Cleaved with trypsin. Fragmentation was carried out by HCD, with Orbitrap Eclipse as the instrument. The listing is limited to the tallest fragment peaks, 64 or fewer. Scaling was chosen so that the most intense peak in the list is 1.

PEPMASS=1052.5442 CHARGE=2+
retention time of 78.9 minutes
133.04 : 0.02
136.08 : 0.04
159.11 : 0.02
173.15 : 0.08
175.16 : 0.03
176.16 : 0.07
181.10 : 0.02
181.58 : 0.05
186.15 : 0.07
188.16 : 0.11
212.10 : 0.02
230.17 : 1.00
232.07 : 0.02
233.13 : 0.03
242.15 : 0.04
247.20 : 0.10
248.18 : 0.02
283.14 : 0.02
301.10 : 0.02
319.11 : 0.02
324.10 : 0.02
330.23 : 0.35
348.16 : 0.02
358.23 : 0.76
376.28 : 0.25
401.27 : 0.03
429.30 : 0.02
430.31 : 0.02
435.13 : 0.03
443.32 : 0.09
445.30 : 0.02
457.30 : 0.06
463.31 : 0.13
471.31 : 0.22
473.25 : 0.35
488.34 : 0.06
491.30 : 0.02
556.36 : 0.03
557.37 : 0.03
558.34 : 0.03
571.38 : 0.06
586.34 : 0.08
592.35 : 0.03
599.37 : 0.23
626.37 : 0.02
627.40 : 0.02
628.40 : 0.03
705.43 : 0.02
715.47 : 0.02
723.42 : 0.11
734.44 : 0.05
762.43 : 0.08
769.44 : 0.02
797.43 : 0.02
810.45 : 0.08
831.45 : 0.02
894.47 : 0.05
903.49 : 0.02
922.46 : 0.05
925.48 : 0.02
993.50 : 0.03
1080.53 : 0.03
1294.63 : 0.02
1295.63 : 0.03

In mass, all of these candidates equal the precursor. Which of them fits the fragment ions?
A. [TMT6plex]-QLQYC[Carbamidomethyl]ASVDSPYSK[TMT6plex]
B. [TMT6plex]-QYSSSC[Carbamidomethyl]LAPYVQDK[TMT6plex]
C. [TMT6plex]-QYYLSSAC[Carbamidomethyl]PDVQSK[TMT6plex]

[TMT6plex]-QLQYC[Carbamidomethyl]ASVDSPYSK[TMT6plex] (A). Series b and y, matched ions: 14 for A, 3 for B and 4 for C.

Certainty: 99%
Annotation: imm. C(cam) (133.04); imm. Y (136.08); tag ion (230.17); int C[Carbamidomethyl]A (232.07); int LQ (242.15); int C[Carbamidomethyl]AS-H2O (301.10); int C[Carbamidomethyl]AS (319.11); int YC[Carbamidomethyl] (324.10); a1 (330.23); int SPY (348.16); b1 (358.23); y1 (376.28); a2 (443.32); y2-H2O (445.30); y2 (463.31); b2 (471.31); a3 (571.38); b3 (599.37); y3 (626.37); y4 (723.42); a4 (734.44); b4 (762.43); y5 (810.45); a5 (894.47); b5 (922.46); y6 (925.48); b6 (993.50); b7 (1080.53); b9 (1294.63)
Further peaks fit a co-eluting peptide: [TMT6plex]-QDLPNAM[Oxidation]NAAEITDK[TMT6plex], 2+, precursor 1053.05. Ions: b2 (473.25); y2 (491.30); b3 (586.34); y3 (592.35); y4 (705.43); b5 (797.43)